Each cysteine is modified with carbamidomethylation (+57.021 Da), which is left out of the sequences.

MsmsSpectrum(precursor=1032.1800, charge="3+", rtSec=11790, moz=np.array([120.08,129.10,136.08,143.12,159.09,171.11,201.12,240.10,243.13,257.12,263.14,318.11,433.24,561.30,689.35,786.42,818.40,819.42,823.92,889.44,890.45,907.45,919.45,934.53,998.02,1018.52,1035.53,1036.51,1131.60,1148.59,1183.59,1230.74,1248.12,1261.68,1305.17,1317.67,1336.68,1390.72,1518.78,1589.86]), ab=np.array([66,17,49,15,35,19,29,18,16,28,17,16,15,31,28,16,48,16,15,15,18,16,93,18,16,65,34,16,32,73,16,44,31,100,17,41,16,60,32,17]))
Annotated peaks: 129.10 = y(1)-18 | 201.12 = internal VT | 243.13 = internal IE | 257.12 = internal QQ | 318.11 = internal MGE | 433.24 = y(4) | 561.30 = y(5) | 818.40 = y(7) | 823.92 = b(14)^2 | 889.44 = b(15)^2 | 907.45 = b(8) | 919.45 = y(8) | 1018.52 = y(9) | 1131.60 = y(10) | 1148.59 = b(10) | 1261.68 = b(11) | 1317.67 = y(12) | 1390.72 = b(12) | 1518.78 = b(13)
Suggested sequence: (ac)-ATIEEIAHQIIEQQMGEIVTEQQTGQK (prob. 0.99)
Mods: acetylation on the N-terminus | Calculated monoisotopic mass: 3093.5288 Da | Precursor error: -3.4 ppm | Intensity explained: 59% | Bond coverage: 13 of 26 | Protein: Nuclear receptor subfamily 2 group C member 1 (NR2C1, P13056) | Position in protein: 2-28 | Taxon: Homo sapiens | Precursor neutral mass: 3093.518 Da

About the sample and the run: The sample was sourced from Homo sapiens. Recorded for this sample: material: cells. Protease used: trypsin. The fragmentation method was HCD.